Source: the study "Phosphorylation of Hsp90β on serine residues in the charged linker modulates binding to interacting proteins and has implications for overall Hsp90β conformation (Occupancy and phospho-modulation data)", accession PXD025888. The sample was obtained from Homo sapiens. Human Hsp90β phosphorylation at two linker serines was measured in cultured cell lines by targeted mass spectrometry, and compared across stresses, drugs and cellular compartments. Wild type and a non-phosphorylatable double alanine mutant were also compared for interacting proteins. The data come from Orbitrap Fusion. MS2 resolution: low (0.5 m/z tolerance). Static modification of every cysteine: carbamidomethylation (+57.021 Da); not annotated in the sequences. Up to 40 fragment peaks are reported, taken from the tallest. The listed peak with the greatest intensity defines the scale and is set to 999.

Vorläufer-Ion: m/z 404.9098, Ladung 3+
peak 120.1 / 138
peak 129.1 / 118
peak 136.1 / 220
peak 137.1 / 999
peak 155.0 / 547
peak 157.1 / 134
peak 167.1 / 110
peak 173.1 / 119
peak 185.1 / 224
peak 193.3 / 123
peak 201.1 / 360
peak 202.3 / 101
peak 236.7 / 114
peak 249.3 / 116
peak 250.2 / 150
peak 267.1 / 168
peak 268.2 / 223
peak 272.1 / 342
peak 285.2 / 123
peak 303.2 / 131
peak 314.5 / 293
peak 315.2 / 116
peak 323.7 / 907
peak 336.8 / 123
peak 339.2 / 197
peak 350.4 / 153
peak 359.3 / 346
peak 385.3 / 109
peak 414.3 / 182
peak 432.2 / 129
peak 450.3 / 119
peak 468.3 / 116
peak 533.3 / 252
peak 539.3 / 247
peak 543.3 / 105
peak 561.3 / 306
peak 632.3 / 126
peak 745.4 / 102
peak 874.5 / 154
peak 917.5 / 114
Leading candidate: R(+10)K(+8)EELAEALK(+8) (99%)
Modifications: a heavy SILAC label on R1, a heavy SILAC label on K2 and a heavy SILAC label on K10
Chemical formula: C33[13C]18H91N7[15N]8O17
Matched intensity: 47%
Backbone bonds with an ion: 8 of 9
Source protein: DNA replication licensing factor MCM4 (MCM4, P33991)
Species: Homo sapiens
Precursor neutral mass: 1211.708 Da
Order taken from the database: R1-K2
Fragment assignments: 137.1 -> y1-H2O, 155.0 -> y1, 250.2 -> y2-H2O, 268.2 -> y2, 285.2 -> b2-H2O, 303.2 -> b2, 339.2 -> y3, 414.3 -> b3-H2O, 432.2 -> b3, 450.3 -> y4-H2O, 468.3 -> y4, 533.3 -> a4, 539.3 -> y5, 543.3 -> b4-H2O, 561.3 -> b4, 745.4 -> b6, 874.5 -> b7